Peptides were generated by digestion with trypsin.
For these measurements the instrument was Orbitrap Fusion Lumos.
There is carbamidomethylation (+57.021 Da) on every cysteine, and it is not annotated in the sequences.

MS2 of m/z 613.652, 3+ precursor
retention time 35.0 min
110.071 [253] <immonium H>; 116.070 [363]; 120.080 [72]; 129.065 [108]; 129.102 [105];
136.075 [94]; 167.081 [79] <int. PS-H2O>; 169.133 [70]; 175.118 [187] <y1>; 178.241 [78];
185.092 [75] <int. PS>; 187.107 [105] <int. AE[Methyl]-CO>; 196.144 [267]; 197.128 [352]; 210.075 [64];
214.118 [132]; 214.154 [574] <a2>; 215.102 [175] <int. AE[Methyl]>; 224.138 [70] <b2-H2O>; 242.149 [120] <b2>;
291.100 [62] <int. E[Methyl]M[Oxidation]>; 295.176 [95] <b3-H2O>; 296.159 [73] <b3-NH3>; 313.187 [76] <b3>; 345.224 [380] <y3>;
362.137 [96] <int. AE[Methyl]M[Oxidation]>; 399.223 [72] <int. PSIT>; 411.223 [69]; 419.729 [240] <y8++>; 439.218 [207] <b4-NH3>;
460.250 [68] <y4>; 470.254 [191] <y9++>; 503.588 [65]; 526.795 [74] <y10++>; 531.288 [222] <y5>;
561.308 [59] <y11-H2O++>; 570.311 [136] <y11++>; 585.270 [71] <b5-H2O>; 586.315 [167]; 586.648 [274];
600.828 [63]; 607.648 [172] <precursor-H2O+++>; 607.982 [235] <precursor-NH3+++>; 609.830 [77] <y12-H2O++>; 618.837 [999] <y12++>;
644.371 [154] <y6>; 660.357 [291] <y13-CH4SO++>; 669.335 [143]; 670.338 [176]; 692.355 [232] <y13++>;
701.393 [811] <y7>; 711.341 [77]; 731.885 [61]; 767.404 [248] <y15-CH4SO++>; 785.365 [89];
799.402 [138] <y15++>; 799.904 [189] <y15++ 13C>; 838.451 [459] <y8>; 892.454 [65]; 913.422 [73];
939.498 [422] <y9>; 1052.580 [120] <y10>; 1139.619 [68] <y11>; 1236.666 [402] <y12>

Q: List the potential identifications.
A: QIAE[Methyl]M[Oxidation]PSITHGIADVAR
Confidence: probable

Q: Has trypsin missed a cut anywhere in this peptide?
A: No site was missed.

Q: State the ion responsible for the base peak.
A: The m/z 618.837 peak is y12++, meaning the last 12 residues (PSITHGIADVAR), charge 2+.

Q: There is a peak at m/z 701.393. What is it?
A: mz=701.393; ion=y7; description=the last 7 residues (GIADVAR), charge 1+

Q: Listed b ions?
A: b2 and b3.